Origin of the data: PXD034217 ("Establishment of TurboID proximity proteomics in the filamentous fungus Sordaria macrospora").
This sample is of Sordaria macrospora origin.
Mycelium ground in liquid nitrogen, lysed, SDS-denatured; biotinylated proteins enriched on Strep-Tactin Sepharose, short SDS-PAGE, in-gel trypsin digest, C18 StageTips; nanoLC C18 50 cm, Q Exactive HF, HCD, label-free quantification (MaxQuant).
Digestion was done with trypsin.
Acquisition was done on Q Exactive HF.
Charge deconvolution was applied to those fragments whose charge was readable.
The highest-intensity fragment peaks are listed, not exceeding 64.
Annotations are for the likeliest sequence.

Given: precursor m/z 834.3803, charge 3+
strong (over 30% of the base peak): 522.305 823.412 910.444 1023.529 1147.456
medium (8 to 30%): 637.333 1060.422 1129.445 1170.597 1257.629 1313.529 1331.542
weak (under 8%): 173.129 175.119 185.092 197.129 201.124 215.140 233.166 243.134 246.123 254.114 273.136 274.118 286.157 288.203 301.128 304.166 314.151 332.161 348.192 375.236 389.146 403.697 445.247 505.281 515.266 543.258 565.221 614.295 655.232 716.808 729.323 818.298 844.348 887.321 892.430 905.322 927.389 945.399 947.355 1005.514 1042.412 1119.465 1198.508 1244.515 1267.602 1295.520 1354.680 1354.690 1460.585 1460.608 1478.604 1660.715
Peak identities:
175.119,y1 +R
288.203,y2 +L
375.236,y3 +S
522.305,y4 +F
637.333,y5 +D
823.412,y6 +W
910.444,y7 +S
1023.529,y8 +L
1170.597,y9 +F
1257.629,y10 +S
1354.680,y11 +P
243.134,b2 +IE
543.258,b4 +YH
614.295,b5 +A
729.323,b6 +D
844.348,b7 +D
945.399,b8 +T
1060.422,b9 +D
1147.456,b10 +S
1244.515,b11 +P
1331.542,b12 +S
1478.604,b13 +F
505.281,y4-NH3
403.697,y6-NH3++
892.430,y7-H2O
1005.514,y8-H2O
927.389,b8-H2O
1042.412,b9-H2O
1129.445,b10-H2O
565.221,b10-H2O++
1313.529,b12-H2O
1460.608,b13-H2O
1660.715,b15-H2O
215.140,a2
515.266,a4
1119.465,a10
173.129,internal LS-CO
185.092,internal SP
201.124,internal LS
246.123,internal SW-CO
273.136,internal YH-CO
274.118,internal SW
301.128,internal YH
314.151,internal PSF-H2O
332.161,internal PSF
348.192,internal SFL
389.146,internal SWD
445.247,internal PSFL
Potential peptides: {"IEYHADDTDSPSFLSWDFSLR": 0.99}
Mods: none
Elemental formula: C113H157N27O38
Precursor error: +0.3 ppm
Organism: Sordaria macrospora